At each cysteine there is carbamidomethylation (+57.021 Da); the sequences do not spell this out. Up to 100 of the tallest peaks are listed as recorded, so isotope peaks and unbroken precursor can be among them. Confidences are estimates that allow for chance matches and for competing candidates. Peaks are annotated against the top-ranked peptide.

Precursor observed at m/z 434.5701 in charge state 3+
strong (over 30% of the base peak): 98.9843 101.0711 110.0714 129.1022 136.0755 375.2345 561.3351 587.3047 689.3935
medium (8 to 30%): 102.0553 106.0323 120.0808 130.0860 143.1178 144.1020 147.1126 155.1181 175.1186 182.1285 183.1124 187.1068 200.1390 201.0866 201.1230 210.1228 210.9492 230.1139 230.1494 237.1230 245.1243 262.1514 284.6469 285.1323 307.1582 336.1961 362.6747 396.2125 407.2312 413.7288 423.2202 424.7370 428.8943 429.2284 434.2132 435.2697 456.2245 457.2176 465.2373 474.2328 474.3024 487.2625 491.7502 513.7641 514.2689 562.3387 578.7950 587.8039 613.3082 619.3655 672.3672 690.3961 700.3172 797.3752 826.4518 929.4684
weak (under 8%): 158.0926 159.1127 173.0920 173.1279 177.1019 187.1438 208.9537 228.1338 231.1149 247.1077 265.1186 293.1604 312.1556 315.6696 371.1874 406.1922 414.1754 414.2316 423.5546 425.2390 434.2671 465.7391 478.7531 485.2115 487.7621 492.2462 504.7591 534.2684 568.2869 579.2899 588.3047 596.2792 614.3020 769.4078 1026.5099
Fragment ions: 175.1186 (y1 +R), 262.1514 (y2 +S), 375.2345 (y3 +I), 474.3024 (y4 +V), 561.3351 (y5 +S), 689.3935 (y6 +Q), 826.4518 (y7 +H), 413.7288 (y7++), 487.2625 (y8++ +F), 587.3047 (y10++ +AE), 200.1390 (b2 +KA), 613.3082 (b5 +EFH), 307.1582 (b5++), 371.1874 (b6++ +Q), 158.0926 (y1-NH3), 245.1243 (y2-NH3), 672.3672 (y6-NH3), 336.1961 (y6-H2O++), 478.7531 (y8-NH3++), 578.7950 (y10-NH3++), 182.1285 (b2-H2O), 183.1124 (b2-NH3), 312.1556 (b3-NH3), 230.1139 (b4-NH3++), 596.2792 (b5-NH3), 362.6747 (b6-NH3++), 406.1922 (b7-NH3++), 428.8943 (precursor-NH3+++), 159.1127 (internal SV-CO), 173.0920 (internal AE-CO), 173.1279 (internal IS-CO), 187.1068 (internal SV), 201.0866 (internal AE), 201.1230 (internal IS), 285.1323 (internal FH), 414.1754 (internal EFH), 485.2115 (internal AEFH), 101.0711 (imm(Q)), 102.0553 (imm(E)), 110.0714 (imm(H)), 120.0808 (imm(F)), 414.2316 (y7++ isotope), 429.2284 (precursor-NH3+++ isotope), 487.7621 (y8++ isotope), 562.3387 (y5 isotope), 587.8039 (y10++ isotope), 588.3047 (y10++ 2nd isotope), 690.3961 (y6 isotope)
Best match: KAEFHQSVISR
Probability correct: 0.99
Modified residues: none; Chemical formula: C57H92N18O17; Share of listed intensity explained: 56%; Cleavages seen: 10 of 10; Protein match: Desmoglein-3 (DSG3, P32926); Order not shown by the fragments: none

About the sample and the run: Origin (species): Homo sapiens. The sample: material: serum antibodies; extract: desmoglein affinity-purified (bound) fraction; method: LC-MS/MS, Q Exactive Plus. Fragmentation: HCD.